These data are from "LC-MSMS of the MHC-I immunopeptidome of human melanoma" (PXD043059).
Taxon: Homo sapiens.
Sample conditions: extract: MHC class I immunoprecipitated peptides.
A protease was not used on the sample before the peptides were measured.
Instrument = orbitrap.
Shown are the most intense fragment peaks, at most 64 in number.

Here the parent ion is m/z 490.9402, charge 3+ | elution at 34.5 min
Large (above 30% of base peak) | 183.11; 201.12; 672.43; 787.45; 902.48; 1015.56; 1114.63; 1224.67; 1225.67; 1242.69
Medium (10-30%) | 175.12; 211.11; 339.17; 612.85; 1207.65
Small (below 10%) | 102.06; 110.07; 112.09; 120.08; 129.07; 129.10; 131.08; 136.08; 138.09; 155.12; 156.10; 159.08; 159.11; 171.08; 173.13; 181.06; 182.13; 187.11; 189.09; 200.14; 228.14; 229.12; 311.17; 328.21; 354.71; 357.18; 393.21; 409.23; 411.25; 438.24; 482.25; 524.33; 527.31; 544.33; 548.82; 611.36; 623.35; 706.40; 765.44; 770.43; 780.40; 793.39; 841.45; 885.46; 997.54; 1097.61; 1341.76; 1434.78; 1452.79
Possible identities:
* EVQVLDDKNVRR | near certain
Formula: C61H107N21O21
Calculated mass: 1469.7950 Da
Intensity explained: 77%
Cleavages seen: 9 of 11
Protein: Cilia- and flagella-associated protein 20 (CFAP20, Q9Y6A4)
Protein's organism: Homo sapiens
Precursor neutral mass: 1469.799 Da
Order not fixed by the main ion series: N9-R11
Assignments: y1 = 175.12, y4 = 544.33, y5 = 672.43, y6 = 787.45, y7 = 902.48, y8 = 1015.56, y9 = 1114.63, y10 = 1242.69, y11 = 1341.76, b2 = 229.12, b3 = 357.18, y4-NH3 = 527.31, y5-NH3++ = 328.21, y6-NH3 = 770.43, y7-NH3 = 885.46, y9-NH3 = 1097.61, y9-H2O++ = 548.82, y10-NH3 = 1225.67, y10-H2O++ = 612.85, b2-H2O = 211.11, b3-H2O = 339.17, b4-H2O = 438.24, a1 = 102.06, a2 = 201.12, internal VQ-CO = 200.14, internal VQ = 228.14, imm. R-NH3 = 112.09